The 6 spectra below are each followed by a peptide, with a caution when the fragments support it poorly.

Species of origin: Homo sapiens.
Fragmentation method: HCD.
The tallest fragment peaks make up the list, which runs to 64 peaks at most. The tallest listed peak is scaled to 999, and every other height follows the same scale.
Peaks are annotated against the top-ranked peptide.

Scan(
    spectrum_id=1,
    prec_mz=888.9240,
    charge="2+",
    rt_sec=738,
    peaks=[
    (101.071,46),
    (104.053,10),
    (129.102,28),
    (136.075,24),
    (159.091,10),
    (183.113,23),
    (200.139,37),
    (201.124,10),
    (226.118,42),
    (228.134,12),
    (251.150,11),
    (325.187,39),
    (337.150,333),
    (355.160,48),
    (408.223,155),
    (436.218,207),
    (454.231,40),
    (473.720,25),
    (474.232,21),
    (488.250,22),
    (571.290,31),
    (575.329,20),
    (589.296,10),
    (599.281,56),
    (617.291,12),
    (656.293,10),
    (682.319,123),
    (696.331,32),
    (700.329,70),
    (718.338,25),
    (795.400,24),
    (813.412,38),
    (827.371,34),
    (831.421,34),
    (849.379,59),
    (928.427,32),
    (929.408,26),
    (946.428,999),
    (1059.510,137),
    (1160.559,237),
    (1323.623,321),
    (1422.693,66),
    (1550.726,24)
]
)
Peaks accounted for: {"946.428": "y8", "337.150": "b3-18", "1323.623": "y11", "1160.559": "y10", "436.218": "b4-18", "1059.510": "y9", "700.329": "b6-18", "1422.693": "y12", "849.379": "y7", "599.281": "b5-18", "355.160": "b3", "101.071": "immonium Q", "226.118": "internal PQ", "454.231": "b4", "325.187": "internal PQV", "813.412": "b7-18", "200.139": "internal QV-28", "831.421": "b7", "696.331": "internal PPSREE", "929.408": "y8-17", "718.338": "b6", "473.720": "y8(2+)", "136.075": "immonium Y", "488.250": "internal PQVY", "617.291": "b5", "228.134": "internal QV", "589.296": "a5", "104.053": "immonium M"}
Match: EPQVYTLPPSREEMT
Assignment confidence: almost certain

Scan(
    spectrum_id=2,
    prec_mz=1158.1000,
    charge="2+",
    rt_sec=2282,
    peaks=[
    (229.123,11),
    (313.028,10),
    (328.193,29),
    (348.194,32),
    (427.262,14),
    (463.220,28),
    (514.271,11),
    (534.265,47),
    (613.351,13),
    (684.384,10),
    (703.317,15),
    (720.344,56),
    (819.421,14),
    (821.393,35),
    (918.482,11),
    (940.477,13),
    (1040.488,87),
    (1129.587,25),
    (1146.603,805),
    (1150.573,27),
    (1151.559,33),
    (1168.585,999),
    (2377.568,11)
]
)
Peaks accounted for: {"720.344": "y6", "348.194": "y3", "463.220": "y4", "703.317": "y6-17", "918.482": "y8"}
Match: (+42.01)-GQVARVDVSSKVEVVWADNSK
Assignment confidence: about even

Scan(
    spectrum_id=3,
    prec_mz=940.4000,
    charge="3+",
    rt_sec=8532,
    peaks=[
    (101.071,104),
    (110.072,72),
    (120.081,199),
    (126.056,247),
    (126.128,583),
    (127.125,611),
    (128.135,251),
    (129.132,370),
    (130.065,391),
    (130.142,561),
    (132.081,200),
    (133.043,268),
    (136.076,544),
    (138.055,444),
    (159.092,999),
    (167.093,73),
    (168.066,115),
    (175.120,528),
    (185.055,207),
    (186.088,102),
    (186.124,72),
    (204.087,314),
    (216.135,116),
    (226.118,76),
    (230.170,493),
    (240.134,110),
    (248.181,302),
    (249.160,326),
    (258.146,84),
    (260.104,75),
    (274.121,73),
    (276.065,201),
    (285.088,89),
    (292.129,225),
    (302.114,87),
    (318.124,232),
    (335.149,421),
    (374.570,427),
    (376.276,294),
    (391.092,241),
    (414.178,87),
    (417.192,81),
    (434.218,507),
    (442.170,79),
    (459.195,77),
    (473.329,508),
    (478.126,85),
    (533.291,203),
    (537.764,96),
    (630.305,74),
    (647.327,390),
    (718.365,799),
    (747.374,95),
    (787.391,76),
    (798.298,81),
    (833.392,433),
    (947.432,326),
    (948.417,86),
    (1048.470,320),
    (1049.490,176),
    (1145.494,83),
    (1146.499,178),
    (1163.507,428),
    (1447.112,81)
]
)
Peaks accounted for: {"159.092": "immonium W", "718.365": "y6", "136.076": "immonium Y", "175.120": "y1", "434.218": "y3", "833.392": "y7", "1163.507": "y10", "335.149": "y2", "647.327": "y5", "249.160": "a2", "947.432": "y8", "1048.470": "y9", "133.043": "immonium C(cam)", "391.092": "internal C(+57.02)DD", "318.124": "y2-17", "292.129": "internal YQ", "533.291": "y4", "276.065": "internal C(+57.02)D", "1146.499": "y10-18+i", "240.134": "internal GTV-18", "101.071": "immonium Q", "186.088": "internal QG", "302.114": "internal WD", "478.126": "internal C(+57.02)DDS", "258.146": "internal GTV", "1145.494": "y10-18", "417.192": "y3-17", "459.195": "internal QGSW", "260.104": "internal VC(+57.02)", "630.305": "y5-17"}
Match: LYQGSWGTVC(+57.02)DDSWDTNDANVVC(+57.02)R as its M+1 isotope
Assignment confidence: highly likely

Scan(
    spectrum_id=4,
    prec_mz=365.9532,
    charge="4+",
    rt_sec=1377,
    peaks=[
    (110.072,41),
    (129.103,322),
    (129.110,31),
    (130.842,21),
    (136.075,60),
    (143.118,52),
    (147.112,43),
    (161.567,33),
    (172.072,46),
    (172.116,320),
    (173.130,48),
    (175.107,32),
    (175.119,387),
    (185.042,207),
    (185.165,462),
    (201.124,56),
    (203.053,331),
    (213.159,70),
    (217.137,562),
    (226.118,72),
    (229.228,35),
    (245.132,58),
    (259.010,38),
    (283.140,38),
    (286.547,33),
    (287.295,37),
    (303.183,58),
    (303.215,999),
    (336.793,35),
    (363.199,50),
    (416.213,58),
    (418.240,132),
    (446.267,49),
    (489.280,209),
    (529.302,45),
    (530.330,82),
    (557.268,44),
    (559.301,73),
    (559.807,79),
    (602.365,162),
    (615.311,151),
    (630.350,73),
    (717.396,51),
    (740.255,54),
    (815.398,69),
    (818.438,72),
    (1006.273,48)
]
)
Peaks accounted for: {"303.215": "y2", "217.137": "a2", "185.165": "internal LV-28", "175.119": "y1", "489.280": "y4", "602.365": "y5", "418.240": "y3", "559.807": "y10(2+)+i", "559.301": "y10(2+)", "818.438": "y7", "213.159": "internal LV", "245.132": "b2", "717.396": "y6", "172.072": "internal GN"}
Match: MLVGNKTDLADKR
Assignment confidence: almost certain

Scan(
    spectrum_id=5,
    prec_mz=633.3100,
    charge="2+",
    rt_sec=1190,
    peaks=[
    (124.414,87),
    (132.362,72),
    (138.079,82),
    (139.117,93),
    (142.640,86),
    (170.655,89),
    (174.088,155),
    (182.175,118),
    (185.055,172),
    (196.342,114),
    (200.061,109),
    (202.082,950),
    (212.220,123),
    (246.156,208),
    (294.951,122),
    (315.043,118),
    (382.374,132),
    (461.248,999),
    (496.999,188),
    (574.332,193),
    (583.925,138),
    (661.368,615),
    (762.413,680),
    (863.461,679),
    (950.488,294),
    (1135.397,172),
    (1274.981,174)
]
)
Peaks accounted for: {"461.248": "y4", "202.082": "b2", "762.413": "y7", "863.461": "y8", "661.368": "y6", "950.488": "y9", "246.156": "y2", "574.332": "y5", "185.055": "b2-17", "174.088": "a2"}
Match: SNNSTTSISQAR
Assignment confidence: almost certain

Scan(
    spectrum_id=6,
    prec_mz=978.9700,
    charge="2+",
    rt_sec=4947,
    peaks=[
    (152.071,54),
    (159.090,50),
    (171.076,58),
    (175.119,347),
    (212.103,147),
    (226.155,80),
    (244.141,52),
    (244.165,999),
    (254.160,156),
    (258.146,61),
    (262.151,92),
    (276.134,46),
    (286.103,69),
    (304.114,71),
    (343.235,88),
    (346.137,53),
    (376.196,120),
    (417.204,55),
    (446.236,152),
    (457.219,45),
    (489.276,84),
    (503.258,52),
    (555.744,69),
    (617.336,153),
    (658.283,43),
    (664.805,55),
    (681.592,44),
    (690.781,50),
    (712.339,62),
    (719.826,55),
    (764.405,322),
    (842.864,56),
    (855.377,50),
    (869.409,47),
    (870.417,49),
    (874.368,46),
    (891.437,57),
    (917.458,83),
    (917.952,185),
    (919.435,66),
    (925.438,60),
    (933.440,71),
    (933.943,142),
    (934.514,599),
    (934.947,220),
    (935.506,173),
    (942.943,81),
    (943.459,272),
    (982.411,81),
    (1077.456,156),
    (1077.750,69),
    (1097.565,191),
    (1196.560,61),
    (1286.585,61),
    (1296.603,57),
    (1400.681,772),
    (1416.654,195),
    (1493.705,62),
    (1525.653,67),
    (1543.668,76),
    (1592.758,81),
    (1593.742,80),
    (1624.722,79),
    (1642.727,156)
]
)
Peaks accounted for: {"1400.681": "y12", "934.514": "y8", "175.119": "y1", "764.405": "y6", "1097.565": "y9", "617.336": "y5", "376.196": "y3", "262.151": "y2", "489.276": "y4", "304.114": "internal STD", "286.103": "internal STD-18", "891.437": "y16-18(2+)", "244.141": "y2-18", "503.258": "internal FQIN"}
Match: (+43.01)-NAGDRSTDYGIFQINSR
Assignment confidence: highly likely